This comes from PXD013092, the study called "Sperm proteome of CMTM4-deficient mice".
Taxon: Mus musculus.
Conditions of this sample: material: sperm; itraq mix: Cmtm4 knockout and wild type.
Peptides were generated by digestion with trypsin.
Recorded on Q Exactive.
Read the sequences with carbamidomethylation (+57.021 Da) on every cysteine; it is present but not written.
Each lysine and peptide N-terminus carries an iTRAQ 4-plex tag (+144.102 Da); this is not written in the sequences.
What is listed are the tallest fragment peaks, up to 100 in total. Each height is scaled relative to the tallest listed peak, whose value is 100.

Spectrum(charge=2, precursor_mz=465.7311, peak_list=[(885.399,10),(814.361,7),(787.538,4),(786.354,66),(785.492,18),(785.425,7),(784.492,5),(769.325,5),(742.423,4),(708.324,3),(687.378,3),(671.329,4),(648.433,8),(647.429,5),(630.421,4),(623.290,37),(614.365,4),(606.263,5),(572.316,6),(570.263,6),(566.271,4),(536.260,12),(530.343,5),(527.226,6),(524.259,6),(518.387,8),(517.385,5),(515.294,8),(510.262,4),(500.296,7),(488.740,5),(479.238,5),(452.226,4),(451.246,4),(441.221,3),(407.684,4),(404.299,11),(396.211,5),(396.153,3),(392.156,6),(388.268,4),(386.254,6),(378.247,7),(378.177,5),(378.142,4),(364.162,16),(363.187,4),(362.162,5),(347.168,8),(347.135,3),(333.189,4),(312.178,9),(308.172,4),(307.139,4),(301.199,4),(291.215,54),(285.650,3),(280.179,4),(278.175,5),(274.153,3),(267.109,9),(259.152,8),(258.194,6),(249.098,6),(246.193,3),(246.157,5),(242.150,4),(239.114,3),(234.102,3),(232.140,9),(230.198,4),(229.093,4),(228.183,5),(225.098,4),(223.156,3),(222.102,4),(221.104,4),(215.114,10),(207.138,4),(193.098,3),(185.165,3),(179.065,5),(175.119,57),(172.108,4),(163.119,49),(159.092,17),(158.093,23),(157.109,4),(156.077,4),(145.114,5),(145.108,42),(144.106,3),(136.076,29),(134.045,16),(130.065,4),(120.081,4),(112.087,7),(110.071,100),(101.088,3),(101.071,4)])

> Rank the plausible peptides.
YGGGGYGR 99%

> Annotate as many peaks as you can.
imm(R-17): 112.087
imm(Y): 136.076
cleaved tag: 145.108
y1-18: 157.109
y1-17: 158.093
y1: 175.119
y2-17: 215.114
internal GGGG: 229.093
y2: 232.140
a1: 280.179
b1: 308.172
y3-17: 378.177
a4: 451.246
y4: 452.226
b4: 479.238
b5: 536.260
y6: 566.271
y7-17: 606.263
y7: 623.290

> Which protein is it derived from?
Serine/arginine-rich splicing factor 2 (Srsf2, Q62093), residues 110 to 117.

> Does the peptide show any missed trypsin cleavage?
No missed sites.